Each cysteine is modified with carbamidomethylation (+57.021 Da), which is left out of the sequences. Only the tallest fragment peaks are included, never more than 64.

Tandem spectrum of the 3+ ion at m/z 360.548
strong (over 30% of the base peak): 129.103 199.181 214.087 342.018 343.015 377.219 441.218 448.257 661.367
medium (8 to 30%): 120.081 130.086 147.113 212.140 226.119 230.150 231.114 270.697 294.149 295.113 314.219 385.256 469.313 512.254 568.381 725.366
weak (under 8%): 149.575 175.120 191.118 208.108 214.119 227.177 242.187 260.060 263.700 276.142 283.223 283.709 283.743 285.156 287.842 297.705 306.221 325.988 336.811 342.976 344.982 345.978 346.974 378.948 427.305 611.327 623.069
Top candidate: LLKNVAFM[Oxidation]K
Reliability: 0.99
Calculated monoisotopic mass: 1078.6209 Da; Intensity explained: 59%; From protein: Cytochrome P450 2C9 (CYP2C9, P11712); Residues: 233-241; Taxon: Homo sapiens; Measured neutral mass: 1078.622 Da
Annotated peaks: 129.103 [y1-H2O], 441.218 [y3], 199.181 [a2], 377.219 [y3-CH4SO], 661.367 [y6-CH4SO], 448.257 [y4-CH4SO], 147.113 [y1], 294.149 [y2], 120.081 [imm F], 512.254 [y4], 725.366 [y6], 230.150 [y2-CH4SO], 568.381 [b5], 469.313 [b4], 130.086 [y1-NH3], 227.177 [b2], 285.156 [y7+++], 611.327 [y5]

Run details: Sample origin: Homo sapiens. Cleavage enzyme: trypsin. MS/MS fragmentation: HCD.